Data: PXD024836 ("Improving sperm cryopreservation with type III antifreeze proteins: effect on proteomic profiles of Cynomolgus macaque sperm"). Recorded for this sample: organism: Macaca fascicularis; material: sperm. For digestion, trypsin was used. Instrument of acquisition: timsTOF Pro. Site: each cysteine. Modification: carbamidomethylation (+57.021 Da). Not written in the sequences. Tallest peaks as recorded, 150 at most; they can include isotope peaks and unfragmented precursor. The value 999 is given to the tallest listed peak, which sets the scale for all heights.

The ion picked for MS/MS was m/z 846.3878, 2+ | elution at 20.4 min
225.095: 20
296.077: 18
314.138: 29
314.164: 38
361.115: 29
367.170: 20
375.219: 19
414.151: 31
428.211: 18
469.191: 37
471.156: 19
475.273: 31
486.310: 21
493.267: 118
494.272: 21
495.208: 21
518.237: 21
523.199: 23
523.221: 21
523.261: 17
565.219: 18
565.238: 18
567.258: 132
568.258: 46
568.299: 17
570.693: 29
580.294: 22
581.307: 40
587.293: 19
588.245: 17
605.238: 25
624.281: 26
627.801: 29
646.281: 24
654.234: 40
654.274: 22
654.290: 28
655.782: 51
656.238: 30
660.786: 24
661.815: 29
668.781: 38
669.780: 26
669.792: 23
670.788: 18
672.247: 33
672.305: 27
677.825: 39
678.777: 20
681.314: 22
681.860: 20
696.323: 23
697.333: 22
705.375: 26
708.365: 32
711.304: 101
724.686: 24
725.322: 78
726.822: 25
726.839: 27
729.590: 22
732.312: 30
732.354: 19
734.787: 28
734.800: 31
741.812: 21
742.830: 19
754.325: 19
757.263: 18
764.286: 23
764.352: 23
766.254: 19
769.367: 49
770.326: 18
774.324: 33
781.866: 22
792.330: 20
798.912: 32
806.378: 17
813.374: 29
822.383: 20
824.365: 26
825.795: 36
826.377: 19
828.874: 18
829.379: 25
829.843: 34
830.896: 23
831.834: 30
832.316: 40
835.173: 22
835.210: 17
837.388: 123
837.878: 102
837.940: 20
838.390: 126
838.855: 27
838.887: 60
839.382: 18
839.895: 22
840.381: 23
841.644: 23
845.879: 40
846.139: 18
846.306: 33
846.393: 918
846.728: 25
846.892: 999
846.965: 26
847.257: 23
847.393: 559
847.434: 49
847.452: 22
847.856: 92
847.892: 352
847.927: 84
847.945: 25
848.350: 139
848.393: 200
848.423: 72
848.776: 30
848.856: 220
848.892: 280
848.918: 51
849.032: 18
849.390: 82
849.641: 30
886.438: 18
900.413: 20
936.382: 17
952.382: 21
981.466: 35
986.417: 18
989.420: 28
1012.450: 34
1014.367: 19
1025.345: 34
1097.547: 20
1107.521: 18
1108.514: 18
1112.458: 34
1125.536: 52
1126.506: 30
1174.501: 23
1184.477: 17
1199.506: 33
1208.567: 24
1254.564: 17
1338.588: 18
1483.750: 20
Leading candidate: ELLHSQCLGSPCYK (very strong)
Modifications: only the fixed ones | Formula: C72H114N20O23S2 | Bonds covered: 9 of 13 | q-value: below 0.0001 | Residues the ladder does not order: C7-L8, P11-K14
Assigned peaks:
846.892 parent++ iso1
846.393 parent++
847.393 parent++ iso2
567.258 y4
837.388 parent-H2O++
493.267 b4
837.878 parent-NH3++
711.304 y6
725.322 y12++
1125.536 b10
568.258 y4 iso1
668.781 y11++
981.466 b8
1112.458 y9
1199.506 y10
708.365 b6
475.273 b4-H2O
654.290 y5
764.352 b13-H2O++
781.866 y13++
580.294 b5
494.272 b4 iso1
1107.521 b10-H2O
1108.514 b10-NH3
806.378 y7-H2O